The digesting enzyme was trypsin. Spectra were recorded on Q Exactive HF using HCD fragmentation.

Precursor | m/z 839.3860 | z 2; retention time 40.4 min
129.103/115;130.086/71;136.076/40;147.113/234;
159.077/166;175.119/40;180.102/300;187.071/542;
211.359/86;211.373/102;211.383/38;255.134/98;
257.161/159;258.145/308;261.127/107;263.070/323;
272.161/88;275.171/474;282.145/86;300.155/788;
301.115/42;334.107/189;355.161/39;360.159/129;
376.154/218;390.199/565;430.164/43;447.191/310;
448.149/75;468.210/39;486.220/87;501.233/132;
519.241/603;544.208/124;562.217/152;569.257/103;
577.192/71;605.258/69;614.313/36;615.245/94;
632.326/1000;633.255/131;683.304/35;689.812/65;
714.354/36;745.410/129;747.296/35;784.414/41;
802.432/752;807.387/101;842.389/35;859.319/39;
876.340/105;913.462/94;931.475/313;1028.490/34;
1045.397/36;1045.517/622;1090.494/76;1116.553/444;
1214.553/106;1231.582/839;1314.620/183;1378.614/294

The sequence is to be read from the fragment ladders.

The precursor, m/z 839.3860 with charge state 2+, has neutral mass 1676.757 Da.

y ions read from the C-terminal end; the starting point is water plus a proton (19.018):
y1 147.113: +128.095 = K
y2 275.171: +128.058 = Q
y3 390.199: +115.028 = D
y4 519.241: +129.042 = E
y5 632.326: +113.085 = L/I
y6 745.410: +113.084 = L/I
y7 802.432: +57.022 = G
y8 931.475: +129.043 = E
y9 1045.517: +114.042 = N
y10 1116.553: +71.036 = A
y11 1231.582: +115.029 = D
y12 1378.614: +147.032 = M(+15.99)
Mass difference, last y ion to MH+: 299.15 = a gap (could be L/I + W, in either order)

Starting from a proton (1.007), the b series reads from the N-terminus:
b? 187.071: +186.064 = a gap (could be W, or A + D, or E + G, in either order)
b? 300.155: +113.084 = L/I
b? 447.191: +147.036 = M(+15.99)
b? 562.217: +115.026 = D
b? 633.255: +71.038 = A
b? 747.296: +114.041 = N
b? 876.340: +129.044 = E

Together the steps give <186.064>LM(ox)DANEGLLEDQK, with each open stretch written as its mass. Read L as L or I.

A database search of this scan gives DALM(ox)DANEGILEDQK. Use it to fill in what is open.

186.064 Da is DA, whose residues add up to 186.064.
Peptide mass: 1676.756 Da (calculated).

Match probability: 99%
Annotation: 129.103 = y1-H2O+, 130.086 = y1-NH3+, 147.113 = y1+, 159.077 = a2+, 187.071 = b2+, 257.161 = y2-H2O+, 258.145 = y2-NH3+, 261.127 = int. LM(ox), 263.070 = int. M(ox)D, 272.161 = a3+, 275.171 = y2+, 282.145 = b3-H2O+, 300.155 = b3+, 301.115 = int. DAN, 334.107 = int. M(ox)DA, 376.154 = int. LM(ox)D, 390.199 = y3+, 447.191 = b4+, 448.149 = int. M(ox)DAN, 486.220 = int. LEDQ, 501.233 = y4-H2O+, 519.241 = y4+, 544.208 = b5-H2O+, 562.217 = b5+, 569.257 = b6-CH4SO+, 605.258 = a6+, 614.313 = y5-H2O+, 615.245 = b6-H2O+, 632.326 = y5+, 633.255 = b6+, 683.304 = b7-CH4SO+, 689.812 = y12++, 745.410 = y6+, 747.296 = b7+, 784.414 = y7-H2O+, 802.432 = y7+, 807.387 = p-CH4SO++, 859.319 = b8-NH3+, 876.340 = b8+, 913.462 = y8-H2O+, 931.475 = y8+, 1028.490 = y9-NH3+, 1045.517 = y9+, 1116.553 = y10+, 1214.553 = y11-NH3+, 1231.582 = y11+, 1314.620 = y12-CH4SO+, 1378.614 = y12+